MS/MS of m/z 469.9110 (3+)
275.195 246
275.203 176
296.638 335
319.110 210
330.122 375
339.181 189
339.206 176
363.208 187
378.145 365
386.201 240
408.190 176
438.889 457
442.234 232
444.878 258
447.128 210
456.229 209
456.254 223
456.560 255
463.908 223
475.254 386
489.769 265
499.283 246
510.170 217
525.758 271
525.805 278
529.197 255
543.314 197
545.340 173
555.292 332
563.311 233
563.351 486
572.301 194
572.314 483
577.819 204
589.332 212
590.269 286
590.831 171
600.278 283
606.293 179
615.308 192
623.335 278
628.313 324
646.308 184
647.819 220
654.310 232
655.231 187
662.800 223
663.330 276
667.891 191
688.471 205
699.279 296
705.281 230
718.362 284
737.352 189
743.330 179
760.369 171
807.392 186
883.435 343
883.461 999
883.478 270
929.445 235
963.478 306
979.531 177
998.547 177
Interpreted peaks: 545.340 y5, 883.461 y8 +NSH, 442.234 y8^2, 572.314 y10^2 +FL, 979.531 y9-NH3, 489.769 y9-H2O^2, 563.311 y10-H2O^2, 463.908 parent-H2O^3
Match: YTFLNSHDILGK
Match confidence: moderate, 80%
Other candidates: nothing close
Precursor neutral mass: 1406.711 Da

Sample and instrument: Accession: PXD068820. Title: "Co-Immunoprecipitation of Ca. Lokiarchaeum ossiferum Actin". Origin (species): Candidatus Lokiarchaeum ossiferum. The sample: material: formaldehyde-crosslinked cell lysate; treatment: IgG beads (control); extract: immunoprecipitation, on-bead digest. The peptides result from digestion with trypsin. Acquired on timsTOF HT.